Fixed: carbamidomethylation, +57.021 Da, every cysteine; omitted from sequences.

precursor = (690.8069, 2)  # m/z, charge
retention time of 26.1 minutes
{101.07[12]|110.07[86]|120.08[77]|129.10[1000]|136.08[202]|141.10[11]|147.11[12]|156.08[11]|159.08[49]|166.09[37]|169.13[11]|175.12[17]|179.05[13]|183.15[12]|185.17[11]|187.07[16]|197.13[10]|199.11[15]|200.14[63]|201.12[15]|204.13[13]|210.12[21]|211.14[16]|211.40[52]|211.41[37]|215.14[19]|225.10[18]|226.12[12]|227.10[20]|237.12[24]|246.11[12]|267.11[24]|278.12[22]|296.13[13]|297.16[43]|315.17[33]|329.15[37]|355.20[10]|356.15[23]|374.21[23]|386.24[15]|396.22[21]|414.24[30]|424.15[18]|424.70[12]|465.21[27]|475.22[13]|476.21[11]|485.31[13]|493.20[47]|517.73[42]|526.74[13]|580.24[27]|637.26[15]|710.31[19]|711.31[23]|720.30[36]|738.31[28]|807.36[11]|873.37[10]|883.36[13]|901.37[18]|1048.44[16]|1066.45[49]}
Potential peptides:
1. DAKPEEHSGTYF [high, 99%]
Mods: none
Elemental formula: C61H85N15O22
Calculated mass: 1379.5994 Da
Precursor mass error: -0.1 ppm
Explained intensity: 33%
Precursor neutral mass: 1379.599 Da
Residues whose order the peaks leave open: D1-A2, P4-E6, S8-G9
Peak labels:
ion	m/z
imm Y	136.08
imm H	110.07
imm F	120.08
y9	1066.45
a2	159.08
int(PEEH)	493.20
b3-18	297.16
b10-18(2+)	517.73
y1	166.09
y2	329.15
b3	315.17
int(PEEHS)	580.24
y6	711.31
int(PEE)	356.15
y9-18	1048.44
b2	187.07
int(PEEHSG)	637.26
b10(2+)	526.74
int(SGT)	246.11
b7	807.36
b9(2+)	476.21
int(KPE)	355.20

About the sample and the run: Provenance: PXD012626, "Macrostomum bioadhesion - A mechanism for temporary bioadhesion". Organism of origin: Macrostomum lignano. Sample conditions: strain: DV1. Cleavage enzyme: trypsin. Instrument = Q Exactive; fragmentation = HCD.